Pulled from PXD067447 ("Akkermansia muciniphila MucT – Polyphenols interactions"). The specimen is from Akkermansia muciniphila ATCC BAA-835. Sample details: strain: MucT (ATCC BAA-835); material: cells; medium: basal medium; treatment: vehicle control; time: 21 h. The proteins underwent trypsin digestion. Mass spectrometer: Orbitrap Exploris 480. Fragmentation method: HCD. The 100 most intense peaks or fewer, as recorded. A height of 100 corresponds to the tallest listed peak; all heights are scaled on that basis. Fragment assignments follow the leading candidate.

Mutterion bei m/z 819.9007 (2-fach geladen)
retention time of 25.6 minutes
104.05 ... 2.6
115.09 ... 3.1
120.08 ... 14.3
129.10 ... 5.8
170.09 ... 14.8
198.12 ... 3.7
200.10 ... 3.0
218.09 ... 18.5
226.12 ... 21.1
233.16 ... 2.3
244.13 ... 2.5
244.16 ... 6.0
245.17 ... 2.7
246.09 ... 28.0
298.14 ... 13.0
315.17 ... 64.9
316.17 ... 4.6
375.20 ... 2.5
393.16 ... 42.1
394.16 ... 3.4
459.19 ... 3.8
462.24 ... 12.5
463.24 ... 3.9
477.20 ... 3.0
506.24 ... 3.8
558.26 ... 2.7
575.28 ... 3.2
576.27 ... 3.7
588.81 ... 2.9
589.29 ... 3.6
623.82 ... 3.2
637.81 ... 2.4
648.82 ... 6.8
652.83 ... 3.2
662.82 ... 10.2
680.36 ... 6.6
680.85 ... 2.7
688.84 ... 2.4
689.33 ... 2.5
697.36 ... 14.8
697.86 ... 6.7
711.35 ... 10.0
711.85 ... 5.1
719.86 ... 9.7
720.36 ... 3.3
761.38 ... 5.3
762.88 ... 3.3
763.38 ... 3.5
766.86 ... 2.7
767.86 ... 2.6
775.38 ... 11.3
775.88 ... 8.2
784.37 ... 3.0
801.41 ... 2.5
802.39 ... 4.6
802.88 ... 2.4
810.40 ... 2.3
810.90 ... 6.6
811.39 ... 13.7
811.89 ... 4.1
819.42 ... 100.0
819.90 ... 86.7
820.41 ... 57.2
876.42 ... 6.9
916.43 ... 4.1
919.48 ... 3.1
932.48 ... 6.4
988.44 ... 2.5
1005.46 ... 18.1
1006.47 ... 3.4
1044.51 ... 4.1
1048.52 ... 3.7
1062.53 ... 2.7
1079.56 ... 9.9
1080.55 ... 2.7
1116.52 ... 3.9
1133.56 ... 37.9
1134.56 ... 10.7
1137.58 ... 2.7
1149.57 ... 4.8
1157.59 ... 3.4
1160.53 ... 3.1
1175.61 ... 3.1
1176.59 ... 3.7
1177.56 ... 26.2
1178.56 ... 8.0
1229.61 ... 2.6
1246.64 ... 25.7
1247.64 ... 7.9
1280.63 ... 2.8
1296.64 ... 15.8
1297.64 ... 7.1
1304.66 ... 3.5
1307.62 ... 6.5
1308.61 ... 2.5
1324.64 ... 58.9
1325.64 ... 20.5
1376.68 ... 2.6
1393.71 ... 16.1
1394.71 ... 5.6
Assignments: 104.05 imm M, 120.08 imm F, 198.12 internal PQ-28, 200.10 y2-18, 218.09 a2, 226.12 internal PQ, 246.09 b2, 298.14 y3-17, 315.17 y3, 316.17 y3 isotope, 393.16 b3, 394.16 b3 isotope, 462.24 y4, 463.24 y4 isotope, 506.24 b4, 589.29 b9^2, 623.82 y10^2, 662.82 b10^2, 688.84 y11-17^2, 697.36 y11^2, 711.35 b11^2, 711.85 b11^2 isotope, 762.88 y12^2, 763.38 b6, 766.86 b12-17^2, 775.38 b12^2, 775.88 b12^2 isotope, 810.90 precursor-18^2, 811.39 precursor-17^2, 811.89 precursor-17^2 isotope, 819.90 precursor^2, 820.41 precursor^2 isotope, 876.42 y7, 919.48 b7, 988.44 y8-17, 1005.46 y8, 1006.47 y8 isotope, 1048.52 b8, 1116.52 y9-17, 1133.56 y9, 1134.56 y9 isotope, 1149.57 a9, 1160.53 b9-17, 1177.56 b9, 1178.56 b9 isotope, 1229.61 y10-17, 1246.64 y10, 1247.64 y10 isotope, 1296.64 a10, 1297.64 a10 isotope, 1307.62 b10-17, 1308.61 b10-17 isotope, 1324.64 b10, 1325.64 b10 isotope, 1376.68 y11-17, 1393.71 y11, 1394.71 y11 isotope
Possible sequences:
1. NMFIKEREEFPQA - 99%
Calculated mass: 1637.7872 Da; Cleavages seen: 12 of 12; Taxon: Akkermansia muciniphila; Observed mass: 1637.787 Da; Order not shown by the fragments: none